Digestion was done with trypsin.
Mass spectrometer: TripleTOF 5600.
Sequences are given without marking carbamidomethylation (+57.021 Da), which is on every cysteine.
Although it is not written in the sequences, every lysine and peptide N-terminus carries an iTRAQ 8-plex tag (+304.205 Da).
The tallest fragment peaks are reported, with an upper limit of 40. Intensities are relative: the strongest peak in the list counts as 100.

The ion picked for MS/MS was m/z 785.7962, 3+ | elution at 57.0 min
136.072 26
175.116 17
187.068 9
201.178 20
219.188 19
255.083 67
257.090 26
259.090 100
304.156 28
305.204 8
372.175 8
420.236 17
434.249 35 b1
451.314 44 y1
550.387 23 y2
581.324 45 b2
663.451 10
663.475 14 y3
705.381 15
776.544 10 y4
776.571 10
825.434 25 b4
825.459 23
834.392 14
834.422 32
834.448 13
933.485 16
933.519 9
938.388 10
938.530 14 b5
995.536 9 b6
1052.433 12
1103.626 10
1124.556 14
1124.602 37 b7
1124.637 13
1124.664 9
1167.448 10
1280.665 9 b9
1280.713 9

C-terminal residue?
That is lysine (K).

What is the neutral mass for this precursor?
Result 2354.367 Da; calc: (m/z − 1.00728) × 3.

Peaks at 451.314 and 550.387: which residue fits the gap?
Observed 99.073, residue mass 99.068, matched to valine (V).

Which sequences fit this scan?
1) EFPFIGEVGLSVIIVK, probability 99%

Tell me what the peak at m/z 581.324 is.
m/z 581.324 is due to b2, that is, the first 2 residues (EF), charge 1+.

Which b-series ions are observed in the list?
b1, b2, b4, b5, b6, b7 and b9.

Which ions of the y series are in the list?
y1, y2, y3 and y4.

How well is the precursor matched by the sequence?
The error is -17.3 ppm relative to the theoretical m/z of 785.8098.